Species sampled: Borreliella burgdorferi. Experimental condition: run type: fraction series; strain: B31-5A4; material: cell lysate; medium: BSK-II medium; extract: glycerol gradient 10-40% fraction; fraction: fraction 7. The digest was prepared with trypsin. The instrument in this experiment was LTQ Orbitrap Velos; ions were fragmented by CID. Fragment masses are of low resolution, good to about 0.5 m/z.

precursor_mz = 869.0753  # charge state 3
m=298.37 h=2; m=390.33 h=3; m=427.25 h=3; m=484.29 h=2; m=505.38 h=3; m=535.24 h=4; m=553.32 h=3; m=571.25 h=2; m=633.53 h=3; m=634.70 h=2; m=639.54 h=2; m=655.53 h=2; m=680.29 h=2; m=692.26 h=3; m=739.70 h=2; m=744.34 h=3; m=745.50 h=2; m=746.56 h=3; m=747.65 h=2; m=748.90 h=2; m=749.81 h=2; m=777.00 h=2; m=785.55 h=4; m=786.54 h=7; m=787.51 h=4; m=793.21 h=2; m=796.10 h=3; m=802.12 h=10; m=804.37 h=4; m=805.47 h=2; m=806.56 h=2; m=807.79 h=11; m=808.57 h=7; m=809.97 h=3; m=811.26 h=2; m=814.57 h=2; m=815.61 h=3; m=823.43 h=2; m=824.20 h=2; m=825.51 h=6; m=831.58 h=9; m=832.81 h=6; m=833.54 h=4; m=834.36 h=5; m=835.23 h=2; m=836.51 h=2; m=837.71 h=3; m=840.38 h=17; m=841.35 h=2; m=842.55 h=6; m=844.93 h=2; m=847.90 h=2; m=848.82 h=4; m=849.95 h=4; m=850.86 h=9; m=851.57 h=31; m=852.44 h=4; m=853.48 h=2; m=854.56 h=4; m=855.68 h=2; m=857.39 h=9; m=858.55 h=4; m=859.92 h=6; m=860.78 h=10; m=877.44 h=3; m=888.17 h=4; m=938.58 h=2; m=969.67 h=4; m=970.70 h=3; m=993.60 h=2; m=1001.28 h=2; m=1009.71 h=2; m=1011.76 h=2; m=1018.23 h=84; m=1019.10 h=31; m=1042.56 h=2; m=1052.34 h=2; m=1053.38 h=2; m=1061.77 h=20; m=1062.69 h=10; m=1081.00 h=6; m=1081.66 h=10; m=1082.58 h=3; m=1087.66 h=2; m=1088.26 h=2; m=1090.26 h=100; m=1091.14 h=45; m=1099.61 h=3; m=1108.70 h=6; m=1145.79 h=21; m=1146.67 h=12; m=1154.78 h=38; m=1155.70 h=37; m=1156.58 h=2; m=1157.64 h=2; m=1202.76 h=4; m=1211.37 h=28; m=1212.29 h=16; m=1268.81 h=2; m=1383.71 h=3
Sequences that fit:
1) SPIEGSPYIYDDIYDMIKDQSR	99%
Modifications: none | Chemical formula: C115H173N27O40S | Monoisotopic mass: 2604.2054 Da | Matched intensity: 46% | Protein's organism: Borreliella burgdorferi | Order not shown by the fragments: Y8-D11, D12-D15, I17-K18, Q20-R22
Identified fragments: 1090.26: y18++, 1018.23: y16++, 1154.78: y19++, 1211.37: y20++, 1145.79: y19-H2O++, 1061.77: y17++, 840.38: y21+++, 807.79: b14++ or y20+++, 831.58: y13++ or b8, 1108.70: b19++, 969.67: y15++, 505.38: y4, 746.56: y6, 1383.71: y11, 553.32: b6-H2O, 427.25: b4, 390.33: y3, 877.44: y7, 298.37: b3, 571.25: b6, 484.29: b5, 747.65: y6 iso1